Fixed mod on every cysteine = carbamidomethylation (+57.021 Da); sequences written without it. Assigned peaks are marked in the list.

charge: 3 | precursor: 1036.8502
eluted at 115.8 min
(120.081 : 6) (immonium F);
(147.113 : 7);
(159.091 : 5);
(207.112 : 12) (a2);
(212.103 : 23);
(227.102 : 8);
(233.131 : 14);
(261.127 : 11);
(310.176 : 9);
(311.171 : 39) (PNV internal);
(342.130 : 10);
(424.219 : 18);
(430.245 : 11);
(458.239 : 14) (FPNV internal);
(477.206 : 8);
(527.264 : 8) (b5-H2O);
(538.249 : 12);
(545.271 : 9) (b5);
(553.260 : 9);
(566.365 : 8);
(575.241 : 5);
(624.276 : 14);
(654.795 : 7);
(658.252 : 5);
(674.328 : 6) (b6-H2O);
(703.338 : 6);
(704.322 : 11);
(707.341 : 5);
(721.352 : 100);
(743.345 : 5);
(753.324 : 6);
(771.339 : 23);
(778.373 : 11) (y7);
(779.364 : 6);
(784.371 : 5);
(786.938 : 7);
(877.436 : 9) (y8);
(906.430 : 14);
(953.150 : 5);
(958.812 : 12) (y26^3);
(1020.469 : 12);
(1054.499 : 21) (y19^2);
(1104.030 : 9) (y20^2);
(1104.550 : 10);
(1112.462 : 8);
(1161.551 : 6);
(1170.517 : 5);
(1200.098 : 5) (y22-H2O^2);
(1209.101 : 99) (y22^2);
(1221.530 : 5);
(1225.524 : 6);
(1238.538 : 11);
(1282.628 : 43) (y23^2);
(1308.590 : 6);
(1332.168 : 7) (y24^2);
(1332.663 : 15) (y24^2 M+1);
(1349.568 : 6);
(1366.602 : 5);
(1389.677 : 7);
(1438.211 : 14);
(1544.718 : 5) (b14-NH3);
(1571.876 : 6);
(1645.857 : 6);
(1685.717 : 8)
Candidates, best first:
#1 SFPNVFPLVSCESPLSDKNLVAMGCLAR: good
PTMs: only the fixed ones; Elemental formula: C136H218N36O41S3; Calculated mass: 3107.5242 Da; Explained intensity: 40%; Observed mass: 3107.529 Da

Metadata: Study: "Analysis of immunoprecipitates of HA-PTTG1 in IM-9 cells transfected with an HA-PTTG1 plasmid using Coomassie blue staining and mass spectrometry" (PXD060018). The sample was sourced from Homo sapiens. Experimental condition: strain: IM-9; material: cells; genotype: overexpression of HA-PTTG1; treatment: anti-HA immunoprecipitation (bait HA-PTTG1); extract: anti-HA agarose immunoprecipitate, SDS-PAGE gel bands. The protein sample was treated with trypsin for digestion. Fragmentation was carried out by HCD, with LTQ Orbitrap as the instrument.